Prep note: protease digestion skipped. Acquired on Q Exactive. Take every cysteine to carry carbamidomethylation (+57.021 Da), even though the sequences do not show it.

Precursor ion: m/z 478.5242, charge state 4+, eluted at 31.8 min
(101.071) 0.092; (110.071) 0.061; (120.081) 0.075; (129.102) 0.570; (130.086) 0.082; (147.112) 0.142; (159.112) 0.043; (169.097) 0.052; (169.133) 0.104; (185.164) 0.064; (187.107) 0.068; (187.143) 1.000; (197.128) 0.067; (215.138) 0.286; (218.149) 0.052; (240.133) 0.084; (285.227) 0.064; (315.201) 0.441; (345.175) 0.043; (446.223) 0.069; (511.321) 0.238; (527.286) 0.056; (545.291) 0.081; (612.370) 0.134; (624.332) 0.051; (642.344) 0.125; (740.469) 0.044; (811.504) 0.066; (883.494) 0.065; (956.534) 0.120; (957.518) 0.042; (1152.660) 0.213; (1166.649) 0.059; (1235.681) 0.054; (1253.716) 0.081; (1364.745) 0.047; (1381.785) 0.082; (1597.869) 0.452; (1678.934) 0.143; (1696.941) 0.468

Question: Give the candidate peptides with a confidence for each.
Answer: TLVSEKTPVSEKTPVPAK
Confidence in the match: 99%

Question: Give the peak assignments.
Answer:
187.14 a2
129.10 y1-H2O
1696.94 y16
1597.87 y15
315.20 y3
215.14 b2
511.32 y5
1152.66 y11
1678.93 y16-H2O
147.11 y1
612.37 y6
642.34 internal-PVSEKT
956.53 y9
130.09 y1-NH3
1253.72 y12
446.22 internal-SEKT
187.11 internal-VS
197.13 b2-H2O
218.15 y2
169.10 internal-PA
740.47 y7
159.11 internal-VS-CO
345.18 internal-SEK

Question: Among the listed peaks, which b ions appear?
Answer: b2.

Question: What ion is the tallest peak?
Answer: The ion observed at m/z 187.143 is a2. It represents the first 2 residues (TL), charge 1+, minus CO.